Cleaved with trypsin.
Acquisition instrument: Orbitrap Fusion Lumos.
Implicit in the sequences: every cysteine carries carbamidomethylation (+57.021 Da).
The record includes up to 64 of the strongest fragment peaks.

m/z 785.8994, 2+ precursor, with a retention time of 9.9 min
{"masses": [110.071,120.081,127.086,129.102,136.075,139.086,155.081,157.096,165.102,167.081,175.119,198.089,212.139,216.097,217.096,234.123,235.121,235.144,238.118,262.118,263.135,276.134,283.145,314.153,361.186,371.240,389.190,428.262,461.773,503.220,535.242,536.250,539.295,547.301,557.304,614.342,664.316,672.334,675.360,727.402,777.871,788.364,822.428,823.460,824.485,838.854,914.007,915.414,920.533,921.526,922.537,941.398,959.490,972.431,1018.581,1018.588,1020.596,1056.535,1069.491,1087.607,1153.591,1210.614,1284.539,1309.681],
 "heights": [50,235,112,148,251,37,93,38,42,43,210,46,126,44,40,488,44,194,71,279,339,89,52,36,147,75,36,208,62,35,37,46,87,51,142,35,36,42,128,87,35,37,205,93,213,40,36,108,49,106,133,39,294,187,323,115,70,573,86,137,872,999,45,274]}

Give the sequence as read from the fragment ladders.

The precursor at m/z 785.8994, charge 2+, has a neutral mass of 1569.784 Da.

y ions: C-terminus first, starting mass water plus a proton (19.018):
y1 175.119: +156.101 = R
y? 547.301: +372.182 = an unassigned stretch
y? 675.360: +128.059 = Q
y? 822.428: +147.068 = F
y? 959.490: +137.062 = H
y? 1056.535: +97.045 = P
y? 1153.591: +97.056 = P
y? 1210.614: +57.023 = G
y? 1309.681: +99.067 = V
From the last y ion up to MH+: 261.11 = a gap, perhaps F + N

In the b series, reading runs from the N-terminus and begins at a proton (1.007):
b2 262.118: +261.111 = a gap, perhaps F + N
b3 361.186: +99.068 = V

Reading, N- to C-terminus: <gap 261.111>VGPPHFQ<gap 372.182>R (unresolved stretches are given as masses).

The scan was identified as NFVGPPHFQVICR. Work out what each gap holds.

261.111: NF, 261.111 by calculation
372.182: VIC(cam), 372.183 by calculation
Calculated mass 1569.787 Da; observed 1569.784 Da.

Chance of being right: 99%
Annotation: 175.119 = y1, 547.301 = y4, 675.360 = y5, 822.428 = y6, 959.490 = y7, 1056.535 = y8, 1153.591 = y9, 1210.614 = y10, 1309.681 = y11, 262.118 = b2, 361.186 = b3, 234.123 = a2, 127.086 = internal-GP-CO, 129.102 = internal-VG-CO, 155.081 = internal-GP, 157.096 = internal-VG, 276.134 = internal-FQ, 389.190 = internal-GPPH, 110.071 = Imm-H, 120.081 = Imm-F